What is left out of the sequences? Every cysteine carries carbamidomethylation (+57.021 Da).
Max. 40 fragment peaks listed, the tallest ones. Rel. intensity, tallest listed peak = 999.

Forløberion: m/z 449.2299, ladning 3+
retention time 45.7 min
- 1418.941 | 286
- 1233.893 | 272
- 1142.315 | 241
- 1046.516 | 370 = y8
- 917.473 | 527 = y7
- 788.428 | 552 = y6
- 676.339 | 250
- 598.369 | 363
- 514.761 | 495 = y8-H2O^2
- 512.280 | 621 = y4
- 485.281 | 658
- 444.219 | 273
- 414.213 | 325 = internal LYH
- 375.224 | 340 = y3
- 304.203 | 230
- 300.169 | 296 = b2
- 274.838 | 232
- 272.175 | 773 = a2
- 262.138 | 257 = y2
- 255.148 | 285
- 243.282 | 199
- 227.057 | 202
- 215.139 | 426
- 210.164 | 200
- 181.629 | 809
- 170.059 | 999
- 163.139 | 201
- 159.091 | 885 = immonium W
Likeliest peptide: WIEELYHLDK (0.99)
Formula: C64H92N14O18; Theoretical neutral mass: 1344.6714 Da; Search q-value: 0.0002; Protein match: Uncharacterized vacuolar membrane protein YNL115C (YNL115C, P53925); Protein positions: 366-375; Cleavage: one end was not made by the enzyme; Order not shown by the fragments: W1-I2, L5-Y6, D9-K10

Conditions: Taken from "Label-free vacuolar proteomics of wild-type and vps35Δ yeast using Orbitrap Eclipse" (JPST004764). The sample originates from Saccharomyces cerevisiae. Sample conditions: strain: BY4741; material: isolated vacuoles; genotype: wild type; time: stationary phase. Peptides were generated by digestion with trypsin. These are HCD spectra acquired on Orbitrap Eclipse.